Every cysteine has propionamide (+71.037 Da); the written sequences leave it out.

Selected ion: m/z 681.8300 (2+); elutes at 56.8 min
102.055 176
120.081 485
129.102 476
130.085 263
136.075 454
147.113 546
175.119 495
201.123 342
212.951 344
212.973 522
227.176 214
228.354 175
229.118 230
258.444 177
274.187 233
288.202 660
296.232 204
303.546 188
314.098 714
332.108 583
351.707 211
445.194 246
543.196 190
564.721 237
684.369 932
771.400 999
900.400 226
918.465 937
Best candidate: DSELFSPPSEVR, probability 0.99
PTMs: none
Elemental formula: C59H91N15O22
Cleavages seen: 6 of 11
Neutral mass: 1361.645 Da
Annotation:
771.400 → y7
918.465 → y8
684.369 → y6
314.098 → b3-H2O
332.108 → b3
175.119 → y1
120.081 → immonium F
201.123 → internal EV-CO
445.194 → b4
274.187 → y2
229.118 → internal EV
102.055 → immonium E

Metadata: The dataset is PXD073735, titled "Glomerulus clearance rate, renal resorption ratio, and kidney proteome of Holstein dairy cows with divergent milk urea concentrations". The sample was obtained from Bos taurus. The sample: strain: German Holstein; material: kidney cortex and medulla; medium: total mixed ration, 15% crude protein. Protease: trypsin. The experiment used Q Exactive HF as its mass spectrometer.